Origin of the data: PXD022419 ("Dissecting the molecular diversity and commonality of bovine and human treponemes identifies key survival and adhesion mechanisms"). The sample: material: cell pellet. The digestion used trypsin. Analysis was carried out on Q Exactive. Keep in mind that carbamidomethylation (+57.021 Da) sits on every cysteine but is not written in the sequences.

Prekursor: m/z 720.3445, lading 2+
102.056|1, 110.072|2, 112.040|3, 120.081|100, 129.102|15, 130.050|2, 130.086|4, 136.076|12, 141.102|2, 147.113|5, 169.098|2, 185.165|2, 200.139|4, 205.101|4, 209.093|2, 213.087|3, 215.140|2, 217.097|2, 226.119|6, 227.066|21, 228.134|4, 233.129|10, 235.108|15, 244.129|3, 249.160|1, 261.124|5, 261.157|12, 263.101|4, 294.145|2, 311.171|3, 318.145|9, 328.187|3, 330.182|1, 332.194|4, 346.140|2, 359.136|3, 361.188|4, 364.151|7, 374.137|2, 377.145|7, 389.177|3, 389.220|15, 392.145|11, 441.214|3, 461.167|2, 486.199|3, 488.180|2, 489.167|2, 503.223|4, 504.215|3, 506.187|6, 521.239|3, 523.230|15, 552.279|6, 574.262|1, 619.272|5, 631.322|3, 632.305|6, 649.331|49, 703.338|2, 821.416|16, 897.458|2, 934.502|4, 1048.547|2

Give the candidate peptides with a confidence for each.
[Acetyl]-SDFNLTAPYGANK, 99%

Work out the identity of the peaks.
* 147.113 = y1 +K
* 261.157 = y2 +N
* 332.194 = y3 +A
* 389.220 = y4 +G
* 552.279 = y5 +Y
* 649.331 = y6 +P
* 821.416 = y8 +TA
* 934.502 = y9 +L
* 1048.547 = y10 +N
* 130.050 = b1 +[Acetyl]-S
* 392.145 = b3 +DF
* 506.187 = b4 +N
* 619.272 = b5 +L
* 129.102 = y1-H2O
* 130.086 = y1-NH3
* 244.129 = y2-NH3
* 632.305 = y6-NH3
* 703.338 = y7-NH3
* 227.066 = b2-H2O
* 374.137 = b3-H2O
* 488.180 = b4-H2O
* 489.167 = b4-NH3
* 102.056 = a1
* 364.151 = a3
* 141.102 = internal AP-CO
* 169.098 = internal AP
* 200.139 = internal NL-CO
* 215.140 = internal LT
* 228.134 = internal NL
* 233.129 = internal PY-CO
* 235.108 = internal DF-CO
* 261.124 = internal PY
* 263.101 = internal DF
* 318.145 = internal PYG
* 377.145 = internal DFN
* 503.223 = internal PYGAN
* 120.081 = imm F
* 136.076 = imm Y

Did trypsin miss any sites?
Count: 0.

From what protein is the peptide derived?
Large ribosomal subunit protein uL15 (rplO, A0A0B7GXM8, Treponema phagedenis), residues 2 to 14.

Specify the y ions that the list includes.
y1, y2, y3, y4, y5, y6, y8, y9 and y10.

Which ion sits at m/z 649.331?
Peak at m/z 649.331, assigned y6: the last 6 residues (PYGANK), charge 1+.